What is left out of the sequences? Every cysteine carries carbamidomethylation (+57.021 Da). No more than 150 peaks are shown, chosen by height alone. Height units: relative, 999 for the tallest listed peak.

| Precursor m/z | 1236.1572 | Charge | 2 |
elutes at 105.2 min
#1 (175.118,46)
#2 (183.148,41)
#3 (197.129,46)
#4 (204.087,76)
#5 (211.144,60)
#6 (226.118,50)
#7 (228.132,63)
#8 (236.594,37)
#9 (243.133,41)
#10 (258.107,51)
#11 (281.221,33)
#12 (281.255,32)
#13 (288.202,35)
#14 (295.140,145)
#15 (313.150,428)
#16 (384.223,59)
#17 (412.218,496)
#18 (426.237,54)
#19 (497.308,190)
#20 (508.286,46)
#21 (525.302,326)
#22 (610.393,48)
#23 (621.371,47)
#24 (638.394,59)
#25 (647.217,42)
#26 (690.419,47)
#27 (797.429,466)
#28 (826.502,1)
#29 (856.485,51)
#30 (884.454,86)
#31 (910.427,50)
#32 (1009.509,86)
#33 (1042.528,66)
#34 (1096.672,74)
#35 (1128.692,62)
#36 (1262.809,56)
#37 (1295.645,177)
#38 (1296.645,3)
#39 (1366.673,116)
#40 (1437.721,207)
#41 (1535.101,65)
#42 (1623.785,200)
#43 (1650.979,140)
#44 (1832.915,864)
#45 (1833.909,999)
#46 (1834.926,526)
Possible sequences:
  PSQVLLPLWAAGQTPDFFGSALR [0.99]
Formula: C116H175N29O31
Theoretical neutral mass: 2470.3009 Da
Intensity explained: 47%
Precursor neutral mass: 2470.300 Da
Peak assignments: 412.218 b4+, 797.429 y7+, 313.150 b3+, 525.302 b5+, 1437.721 y14+, 1623.785 y15+, 497.308 a5+, 1295.645 y12+, 295.140 b3-H2O+, 1366.673 y13+, 1009.509 y9+, 228.132 internal QV, 211.144 internal LP, 384.223 a4+, 638.394 b6+, 610.393 a6+, 175.118 y1+, 183.148 internal LP-CO, 288.202 y2+, 1296.645 y12+ isotope

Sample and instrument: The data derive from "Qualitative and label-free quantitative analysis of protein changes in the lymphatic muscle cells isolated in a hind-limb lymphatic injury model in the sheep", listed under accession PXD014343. Organism of origin: Ovis aries. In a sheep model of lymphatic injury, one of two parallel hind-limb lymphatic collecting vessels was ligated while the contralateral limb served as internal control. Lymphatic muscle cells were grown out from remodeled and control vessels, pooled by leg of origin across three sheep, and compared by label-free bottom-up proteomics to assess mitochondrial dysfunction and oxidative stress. Digested with trypsin. What were the spectra measured on? Q Exactive.